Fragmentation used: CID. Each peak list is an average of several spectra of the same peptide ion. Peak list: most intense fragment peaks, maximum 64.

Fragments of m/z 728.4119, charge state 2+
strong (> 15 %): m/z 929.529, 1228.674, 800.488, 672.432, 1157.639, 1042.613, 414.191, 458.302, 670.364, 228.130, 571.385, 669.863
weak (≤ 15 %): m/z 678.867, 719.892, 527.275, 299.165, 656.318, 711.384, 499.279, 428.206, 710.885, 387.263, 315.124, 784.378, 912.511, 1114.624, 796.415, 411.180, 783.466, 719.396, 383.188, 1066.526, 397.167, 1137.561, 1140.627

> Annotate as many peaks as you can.
y3 +LVR 387.26, y4 +A 458.30, y5 +L 571.39, y6 +T 672.43, y7 +Q 800.49, y8 +E 929.53, y9 +I 1042.61, y10 +D 1157.64, y11 +A 1228.67, y12^2 +Q 678.87, b2 +VQ 228.13, b3 +A 299.17, b4 +D 414.19, b5 +I 527.28, b6 +E 656.32, b7 +Q 784.38, y7-NH3 783.47, y8-NH3 912.51, y12-H2O^2 669.86, b4-NH3 397.17, a5 499.28, precursor-H2O^2 719.40, precursor-NH3^2 719.89, internal QAD 315.12, internal QADI 428.21, y12-H2O^2 M+1 670.36

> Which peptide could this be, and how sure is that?
  VQADIEQTLALVR (very high, 99%)

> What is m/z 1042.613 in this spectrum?
Ion y9 is the peak at m/z 1042.613: the last 9 residues (IEQTLALVR), charge 1+.